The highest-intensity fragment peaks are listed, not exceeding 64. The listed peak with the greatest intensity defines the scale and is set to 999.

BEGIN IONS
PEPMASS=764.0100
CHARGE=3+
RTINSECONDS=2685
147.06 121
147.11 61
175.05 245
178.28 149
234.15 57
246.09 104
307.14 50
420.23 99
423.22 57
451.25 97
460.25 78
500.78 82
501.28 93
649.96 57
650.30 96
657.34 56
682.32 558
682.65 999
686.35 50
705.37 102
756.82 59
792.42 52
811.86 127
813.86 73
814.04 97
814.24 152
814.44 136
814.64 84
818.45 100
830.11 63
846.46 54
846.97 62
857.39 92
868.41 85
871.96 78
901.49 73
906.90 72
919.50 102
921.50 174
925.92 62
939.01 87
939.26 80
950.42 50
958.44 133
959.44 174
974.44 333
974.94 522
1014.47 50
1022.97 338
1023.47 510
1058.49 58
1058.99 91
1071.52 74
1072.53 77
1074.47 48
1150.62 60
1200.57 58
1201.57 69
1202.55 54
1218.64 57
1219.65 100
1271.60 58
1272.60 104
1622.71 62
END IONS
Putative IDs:
* (carb)-MAPPDLPHWQDC(cam)HELWSK: 90%
Modified residues: carbamylation on the N-terminus and carbamidomethylation on C12
Molecular formula: C102H144N28O29S2
Calculated mass: 2289.0095 Da
Explained intensity: 60%
Bond coverage: 11 of 17
Order taken from the database: P7-Q10, C12-L15
Assignments: 147.11 is y1 +K | 234.15 is y2 +S | 420.23 is y3 +W | 959.44 is y7 | 1074.47 is y8 +D | 1622.71 is y12 | 811.86 is y12++ | 868.41 is y13++ +L | 925.92 is y14++ +D | 974.44 is y15++ +P | 649.96 is y15+++ | 1022.97 is y16++ +P | 682.32 is y16+++ | 1058.49 is y17++ +A | 175.05 is b1 +(carb)-M | 246.09 is b2 +A | 1014.47 is y16-NH3++ | 650.30 is b6-H2O | 147.06 is a1 | 423.22 is int PPDL | 657.34 is int PPDLPH | 682.65 is y16+++ iso1 | 974.94 is y15++ iso1 | 1023.47 is y16++ iso1 | 1058.99 is y17++ iso1

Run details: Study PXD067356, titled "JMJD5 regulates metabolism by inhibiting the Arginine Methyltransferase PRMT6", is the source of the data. The study covers Homo sapiens and Mus musculus. Cleaved with trypsin. MS/MS on Orbitrap Fusion Lumos, fragmentation by HCD.